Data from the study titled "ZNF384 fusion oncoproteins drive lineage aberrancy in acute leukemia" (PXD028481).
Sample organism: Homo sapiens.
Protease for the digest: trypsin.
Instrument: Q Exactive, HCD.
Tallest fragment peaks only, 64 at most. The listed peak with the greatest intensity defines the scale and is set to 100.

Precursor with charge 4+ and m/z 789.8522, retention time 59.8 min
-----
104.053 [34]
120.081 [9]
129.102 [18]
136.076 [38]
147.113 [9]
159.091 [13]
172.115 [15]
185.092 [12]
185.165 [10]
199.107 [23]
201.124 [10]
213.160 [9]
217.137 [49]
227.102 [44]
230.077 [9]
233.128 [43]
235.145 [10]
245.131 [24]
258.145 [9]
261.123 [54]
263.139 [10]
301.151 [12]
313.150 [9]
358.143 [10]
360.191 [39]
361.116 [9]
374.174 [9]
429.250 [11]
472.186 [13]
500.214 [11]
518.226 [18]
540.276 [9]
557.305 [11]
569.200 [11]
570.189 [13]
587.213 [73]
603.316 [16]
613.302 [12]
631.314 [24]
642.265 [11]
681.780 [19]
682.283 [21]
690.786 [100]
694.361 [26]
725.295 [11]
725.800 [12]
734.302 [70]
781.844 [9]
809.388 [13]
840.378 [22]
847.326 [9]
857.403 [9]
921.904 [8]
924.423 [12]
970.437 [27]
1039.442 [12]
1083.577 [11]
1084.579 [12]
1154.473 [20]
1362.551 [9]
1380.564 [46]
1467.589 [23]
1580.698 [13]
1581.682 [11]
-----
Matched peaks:
104.05 immonium M
129.10 y1-H2O
136.08 immonium Y
147.11 y1
185.09 int SP
185.17 int VL-CO
199.11 int PE-CO
201.12 int LS
213.16 int VL
217.14 a2
227.10 int PE
230.08 int ND
233.13 int PY-CO
235.15 int YV-CO
245.13 b2
258.15 int SGL
261.12 int PY
263.14 int YV
301.15 y3
358.14 int PEM
360.19 int PYV
361.12 int MND
374.17 b3
429.25 y4
472.19 int PEMN
500.21 b5-H2O
518.23 b5
540.28 y5-NH3
557.31 y5
587.21 int PEMND
603.32 a6
613.30 b6-H2O
631.31 b6
642.27 y11²⁺
681.78 y12-H2O²⁺
682.28 y12-H2O²⁺ iso1
690.79 y12²⁺
694.36 y6
725.30 y13-H2O²⁺
725.80 y13-H2O²⁺ iso1
734.30 y13²⁺
781.84 y14-H2O²⁺
809.39 y7
840.38 y15²⁺
857.40 b8
921.90 y16²⁺
924.42 y8
970.44 y17²⁺
1039.44 y9
1154.47 y10
1362.55 y12-H2O
1380.56 y12
1467.59 y13
Best hit: MLESGLPEMNDPYVLSPEDDDDHQKD[Dehydrated]GK
Assignment confidence: 85%
Precursor error: +3.1 ppm
Explained intensity: 90%
Bonds covered: 20 of 27
Protein: Zinc finger protein 384 (ZNF384, Q8TF68)
Location: 199-226
Taxon: Homo sapiens
Observed mass: 3155.380 Da
Order taken from the database: M1-L2, S4-G5, P7-E8, M9-D11, V14-L15, D26-G27